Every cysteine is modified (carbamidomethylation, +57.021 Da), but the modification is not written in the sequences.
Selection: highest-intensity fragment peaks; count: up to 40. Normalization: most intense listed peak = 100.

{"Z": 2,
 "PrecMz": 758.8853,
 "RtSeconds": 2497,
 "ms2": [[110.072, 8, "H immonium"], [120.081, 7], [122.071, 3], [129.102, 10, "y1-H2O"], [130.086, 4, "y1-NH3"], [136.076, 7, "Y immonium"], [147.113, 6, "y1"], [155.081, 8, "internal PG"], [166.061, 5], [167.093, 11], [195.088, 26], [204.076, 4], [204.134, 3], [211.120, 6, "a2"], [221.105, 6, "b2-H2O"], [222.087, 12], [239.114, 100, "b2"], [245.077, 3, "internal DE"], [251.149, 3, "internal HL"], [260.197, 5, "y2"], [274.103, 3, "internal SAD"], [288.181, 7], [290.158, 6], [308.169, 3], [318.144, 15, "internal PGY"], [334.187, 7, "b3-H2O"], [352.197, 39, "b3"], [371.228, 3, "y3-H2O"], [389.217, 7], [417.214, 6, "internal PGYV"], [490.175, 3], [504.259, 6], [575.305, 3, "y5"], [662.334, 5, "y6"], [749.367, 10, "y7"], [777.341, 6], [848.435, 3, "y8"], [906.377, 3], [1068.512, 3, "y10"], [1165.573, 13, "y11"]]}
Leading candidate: THLPGYVSSADELK
How sure: high, 99%
Theoretical neutral mass: 1515.7569 Da | Explained intensity: 71% | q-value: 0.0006 | Protein's organism: Drosophila melanogaster | Neutral mass: 1515.756 Da | Order not shown by the fragments: T1-H2, G5-Y6, A10-E12

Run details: Organism(s): Drosophila melanogaster. Experimental condition: extract: affinity pull-down. Proteins were cut into peptides with trypsin. The measurements used Q Exactive as the mass spectrometer and HCD for fragmentation.